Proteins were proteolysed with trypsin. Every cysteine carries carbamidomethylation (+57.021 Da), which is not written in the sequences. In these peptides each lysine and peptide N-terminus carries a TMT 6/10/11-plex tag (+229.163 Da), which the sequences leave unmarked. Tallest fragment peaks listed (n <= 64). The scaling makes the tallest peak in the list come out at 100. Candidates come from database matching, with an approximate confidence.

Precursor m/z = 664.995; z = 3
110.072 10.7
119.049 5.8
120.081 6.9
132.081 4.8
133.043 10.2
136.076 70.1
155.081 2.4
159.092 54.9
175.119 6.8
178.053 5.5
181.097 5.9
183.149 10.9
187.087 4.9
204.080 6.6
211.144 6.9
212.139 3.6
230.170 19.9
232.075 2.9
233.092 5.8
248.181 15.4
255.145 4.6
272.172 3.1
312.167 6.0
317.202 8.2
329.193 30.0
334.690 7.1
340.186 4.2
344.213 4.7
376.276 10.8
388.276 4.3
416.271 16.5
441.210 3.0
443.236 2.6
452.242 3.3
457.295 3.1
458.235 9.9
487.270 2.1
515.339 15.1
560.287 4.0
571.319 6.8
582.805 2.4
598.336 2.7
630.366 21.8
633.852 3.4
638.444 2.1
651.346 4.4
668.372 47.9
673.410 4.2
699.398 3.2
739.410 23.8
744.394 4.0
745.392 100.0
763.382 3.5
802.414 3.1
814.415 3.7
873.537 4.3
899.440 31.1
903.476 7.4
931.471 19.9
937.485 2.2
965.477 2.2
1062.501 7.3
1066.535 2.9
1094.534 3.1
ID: SVVDDWYCAPLEGPR (99%)
Elemental formula: C86[13C]4H134N21[15N]O27S | Theoretical neutral mass: 1991.9614 Da | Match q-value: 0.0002 | Measured neutral mass: 1991.963 Da
Marked peaks: C(cam) immonium = 133.043, Y immonium = 136.076, int GP = 155.081, W immonium = 159.092, y1 = 175.119, int PL-CO = 183.149, int CA-CO = 204.080, int PL = 211.144, intact tag = 230.170, int CA = 232.075, y2-NH3 = 255.145, y2 = 272.172, y3-NH3 = 312.167, b1 = 317.202, y3 = 329.193, y6 2+ = 334.690, int PLE = 340.186, a2 = 388.276, b2 = 416.271, y4-NH3 = 441.210, y4 = 458.235, b3 = 515.339, y5 = 571.319, b4 = 630.366, y6-NH3 = 651.346, y6 = 668.372, y7 = 739.410, b5 = 745.392, y8 = 899.440, a6 = 903.476, b6 = 931.471, y9 = 1062.501, a7 = 1066.535, b7 = 1094.534